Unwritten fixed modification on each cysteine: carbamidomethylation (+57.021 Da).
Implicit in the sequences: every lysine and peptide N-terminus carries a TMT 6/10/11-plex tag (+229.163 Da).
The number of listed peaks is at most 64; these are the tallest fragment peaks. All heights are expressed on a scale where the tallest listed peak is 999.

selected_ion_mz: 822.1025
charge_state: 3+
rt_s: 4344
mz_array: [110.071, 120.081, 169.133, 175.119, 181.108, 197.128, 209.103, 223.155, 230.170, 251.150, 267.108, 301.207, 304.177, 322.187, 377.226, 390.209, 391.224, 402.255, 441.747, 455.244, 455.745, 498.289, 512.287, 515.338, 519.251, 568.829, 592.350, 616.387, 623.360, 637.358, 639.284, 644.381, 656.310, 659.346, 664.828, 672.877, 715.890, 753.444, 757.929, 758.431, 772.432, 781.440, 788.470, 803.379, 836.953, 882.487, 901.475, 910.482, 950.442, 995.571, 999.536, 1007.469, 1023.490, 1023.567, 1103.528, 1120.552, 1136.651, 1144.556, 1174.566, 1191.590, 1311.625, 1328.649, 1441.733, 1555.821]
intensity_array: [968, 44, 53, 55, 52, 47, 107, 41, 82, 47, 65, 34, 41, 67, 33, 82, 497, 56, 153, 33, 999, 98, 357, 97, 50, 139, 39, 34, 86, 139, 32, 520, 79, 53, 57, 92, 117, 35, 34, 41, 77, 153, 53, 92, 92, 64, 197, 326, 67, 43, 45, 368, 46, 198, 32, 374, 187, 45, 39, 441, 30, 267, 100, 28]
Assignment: ATIEHEILHALGFFHEQSR
How sure: 99%
Modifications: only the fixed ones
Chemical formula: C109[13C]4H171N30[15N]O31
Precursor mass error: -0.2 ppm
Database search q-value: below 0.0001
Protein: Meprin A subunit alpha (Mep1a, P28825)
Taxon: Mus musculus
Observed mass: 2463.286 Da
Residues whose order the peaks leave open: Q17-S18
Peak assignments: 455.75 b6++ | 110.07 H immonium | 644.38 b4 | 391.22 b5++ | 1191.59 y10 | 1120.55 y9 | 1007.47 y8 | 512.29 b7++ | 910.48 b6 | 1328.65 y11 | 1023.57 b7 | 1136.65 b8 | 781.44 b5 | 568.83 b8++ | 637.36 b9++ | 209.10 int. HA | 1441.73 y12 | 515.34 b3 | 803.38 y6 | 672.88 b10++ | 390.21 y3 | 230.17 tag ion | 656.31 y5 | 950.44 y7 | 322.19 int. LHA | 267.11 int. EH | 882.49 a6 | 664.83 y11++ | 402.26 b2 | 175.12 y1 | 181.11 int. HA-CO | 519.25 y4 | 251.15 int. LH | 120.08 F immonium | 995.57 a7 | 223.16 int. LH-CO | 758.43 b12++ isotope | 1174.57 y10-NH3 | 753.44 a5 | 301.21 b1 | 616.39 a4 | 757.93 b12++ | 1103.53 y9-NH3 | 639.28 y5-NH3 | 1311.63 y11-NH3

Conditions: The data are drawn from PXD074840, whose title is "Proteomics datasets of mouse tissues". The sample material stems from Mus musculus. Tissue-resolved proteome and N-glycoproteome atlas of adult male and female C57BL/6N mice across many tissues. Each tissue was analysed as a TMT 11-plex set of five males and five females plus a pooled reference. Sample details: strain: C57BL/6N; sex: male and female mixed in TMT set. Protein cleavage by trypsin. Spectra were acquired by HCD fragmentation; the instrument was Orbitrap Exploris 240.